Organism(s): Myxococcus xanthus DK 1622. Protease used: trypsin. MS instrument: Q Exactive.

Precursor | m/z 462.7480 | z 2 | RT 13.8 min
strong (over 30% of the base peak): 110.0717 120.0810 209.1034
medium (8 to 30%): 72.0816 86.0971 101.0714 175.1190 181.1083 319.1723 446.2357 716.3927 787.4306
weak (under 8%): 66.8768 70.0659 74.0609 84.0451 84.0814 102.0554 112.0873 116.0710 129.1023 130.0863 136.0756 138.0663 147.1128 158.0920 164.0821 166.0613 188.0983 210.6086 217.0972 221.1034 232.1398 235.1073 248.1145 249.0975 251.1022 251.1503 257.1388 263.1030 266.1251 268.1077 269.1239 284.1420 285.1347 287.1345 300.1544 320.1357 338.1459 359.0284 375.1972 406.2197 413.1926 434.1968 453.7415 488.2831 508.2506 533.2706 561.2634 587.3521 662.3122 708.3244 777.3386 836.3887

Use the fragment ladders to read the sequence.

The precursor ion (m/z 462.7480, charge 2+) has a neutral mass of 923.481 Da.

y ladder from the C-terminus, baseline water + proton = 19.018:
y1 175.1190: +156.1012 = R
y? 488.2831: +313.1641 = an unread stretch
y? 587.3521: +99.0690 = V
y? 716.3927: +129.0406 = E
y? 787.4306: +71.0379 = A
Whole peptide (MH+) minus the last y ion: 137.06 = H

b ions read from the N-terminal end; the starting point is a proton (1.007):
b2 209.1034: +208.0961 = a gap that fits A + H (order open)
b3 338.1459: +129.0425 = E
b5 508.2506: +170.1047 = a gap that fits A + V, or G + L/I (order open)
From the last b ion to the whole peptide (MH+ - H2O): 398.23 = an unread stretch

From b 508.2506, y 488.2831 and the neutral mass: 71.04 = A
From b 508.2506, y 175.1190 and the neutral mass: 242.13 = a gap that fits E + L/I, or K + N (order open)

Reading, N- to C-terminus: HAEVA[242.13]R (unresolved stretches are given as masses).

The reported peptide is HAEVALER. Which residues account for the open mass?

LE accounts for the 242.13 gap (calc. 242.127).
Its calculated mass is 923.482 Da, and the precursor gives 923.481.

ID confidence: 99%
Fragment annotation: 72.0816 [immonium V], 84.0451 [immonium E-H2O], 86.0971 [immonium L/I], 102.0554 [immonium E], 110.0717 [immonium H], 112.0873 [immonium R-NH3], 158.0920 [y1-NH3], 175.1190 [y1], 181.1083 [a2], 209.1034 [b2], 287.1345 [y2-NH3], 300.1544 [internal-AEV], 320.1357 [b3-H2O], 338.1459 [b3], 453.7415 [parent-H2O²⁺], 488.2831 [y4], 508.2506 [b5], 587.3521 [y5], 716.3927 [y6], 787.4306 [y7]
Probable second peptide in the scan: FDEVDSGR, charge 2, m/z 462.71; its peaks: 232.1398 [y2], 263.1030 [b2], 319.1723 [y3], 434.1968 [y4], 533.2706 [y5], 662.3122 [y6], 777.3386 [y7]